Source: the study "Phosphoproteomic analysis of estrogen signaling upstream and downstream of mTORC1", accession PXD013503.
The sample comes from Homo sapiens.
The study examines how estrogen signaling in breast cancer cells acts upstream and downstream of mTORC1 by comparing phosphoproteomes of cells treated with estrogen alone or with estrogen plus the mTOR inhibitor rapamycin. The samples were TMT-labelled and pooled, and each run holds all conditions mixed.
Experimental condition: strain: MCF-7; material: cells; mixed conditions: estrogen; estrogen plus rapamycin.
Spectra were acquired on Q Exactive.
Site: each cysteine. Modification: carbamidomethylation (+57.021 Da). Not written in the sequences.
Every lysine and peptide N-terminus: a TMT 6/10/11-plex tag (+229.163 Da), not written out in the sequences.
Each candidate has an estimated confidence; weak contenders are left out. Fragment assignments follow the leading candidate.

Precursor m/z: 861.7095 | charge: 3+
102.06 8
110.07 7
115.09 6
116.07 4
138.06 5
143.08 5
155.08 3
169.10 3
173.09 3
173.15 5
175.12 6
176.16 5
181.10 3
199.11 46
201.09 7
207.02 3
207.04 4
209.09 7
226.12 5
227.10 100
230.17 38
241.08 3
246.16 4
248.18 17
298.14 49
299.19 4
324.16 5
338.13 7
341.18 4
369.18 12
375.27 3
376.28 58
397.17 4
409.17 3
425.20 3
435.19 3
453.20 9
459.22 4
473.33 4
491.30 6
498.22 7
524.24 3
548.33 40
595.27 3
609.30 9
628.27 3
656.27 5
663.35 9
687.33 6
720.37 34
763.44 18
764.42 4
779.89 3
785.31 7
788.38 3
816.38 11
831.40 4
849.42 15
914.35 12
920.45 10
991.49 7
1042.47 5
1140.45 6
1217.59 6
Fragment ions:
| m/z | ion |
|---|---|
| 376.28 | y1 |
| 491.30 | y2 |
| 246.16 | y2^2 |
| 548.33 | y3 |
| 663.35 | y4 |
| 720.37 | y5 |
| 849.42 | y6 |
| 920.45 | y7 |
| 991.49 | y8 |
| 1217.59 | y10 |
| 609.30 | y10^2 |
| 397.17 | b1 |
| 656.27 | b3 |
| 785.31 | b4 |
| 914.35 | b5 |
| 1140.45 | b7 |
| 831.40 | y6-H2O |
| 459.22 | b2-H3PO4 |
| 687.33 | b4-H3PO4 |
| 816.38 | b5-H3PO4 |
| 1042.47 | b7-H3PO4 |
| 369.18 | a1 |
| 628.27 | a3 |
| 298.14 | internal PEA |
| 324.16 | internal PEP |
| 453.20 | internal EPEP |
| 498.22 | internal PEAAE |
| 524.24 | internal PEPEA |
| 595.27 | internal PEPEAA |
| 102.06 | E immonium |
| 230.17 | cleaved tag |
Sequence: S(+79.97)CVEEPEPEPEAAEGDGDK
ID confidence: 0.99
Modified residues: phosphorylation on S1
Monoisotopic mass: 2582.1137 Da
Error: -2.7 ppm
Share of listed intensity explained: 57%
From protein: Hepatoma-derived growth factor (HDGF, P51858)
Location: 107-125
Protein's organism: Homo sapiens
Neutral mass: 2582.107 Da